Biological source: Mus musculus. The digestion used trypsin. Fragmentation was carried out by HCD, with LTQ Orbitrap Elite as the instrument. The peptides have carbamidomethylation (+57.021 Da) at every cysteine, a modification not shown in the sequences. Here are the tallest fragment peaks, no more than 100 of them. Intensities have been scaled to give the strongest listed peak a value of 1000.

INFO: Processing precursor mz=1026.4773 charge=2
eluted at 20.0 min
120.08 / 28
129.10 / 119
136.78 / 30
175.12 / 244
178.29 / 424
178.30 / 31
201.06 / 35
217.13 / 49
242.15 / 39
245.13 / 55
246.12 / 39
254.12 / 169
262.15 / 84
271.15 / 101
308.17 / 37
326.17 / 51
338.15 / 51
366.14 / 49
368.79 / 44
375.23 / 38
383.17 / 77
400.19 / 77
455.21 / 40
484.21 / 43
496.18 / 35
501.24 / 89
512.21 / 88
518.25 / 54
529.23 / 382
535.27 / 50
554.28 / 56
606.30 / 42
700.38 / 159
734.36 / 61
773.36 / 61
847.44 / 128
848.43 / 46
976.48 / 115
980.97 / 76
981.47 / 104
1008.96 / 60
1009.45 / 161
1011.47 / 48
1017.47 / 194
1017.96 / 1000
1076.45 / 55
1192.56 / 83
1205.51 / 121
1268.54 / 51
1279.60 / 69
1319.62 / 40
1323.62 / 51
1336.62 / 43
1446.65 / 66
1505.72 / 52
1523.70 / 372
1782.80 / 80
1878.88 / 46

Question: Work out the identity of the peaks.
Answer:
* 120.08 = immonium F
* 175.12 = y1
* 242.15 = internal IQ
* 245.13 = y2-NH3
* 254.12 = b2-NH3
* 262.15 = y2
* 271.15 = b2
* 375.23 = y3
* 383.17 = b3-NH3
* 400.19 = b3
* 501.24 = a4
* 512.21 = b4-NH3
* 518.25 = y4-NH3
* 529.23 = b4
* 535.27 = y4
* 606.30 = y5
* 734.36 = y6
* 773.36 = b6
* 847.44 = y7
* 976.48 = y8
* 1017.47 = parent-H2O^2
* 1017.96 = parent-NH3^2
* 1076.45 = b9
* 1192.56 = y10
* 1205.51 = b10
* 1279.60 = y11
* 1446.65 = b12
* 1505.72 = y13-H2O
* 1523.70 = y13

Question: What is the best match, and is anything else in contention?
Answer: NREEPFSSEEIQACLSR
Assignment confidence: confident, 99%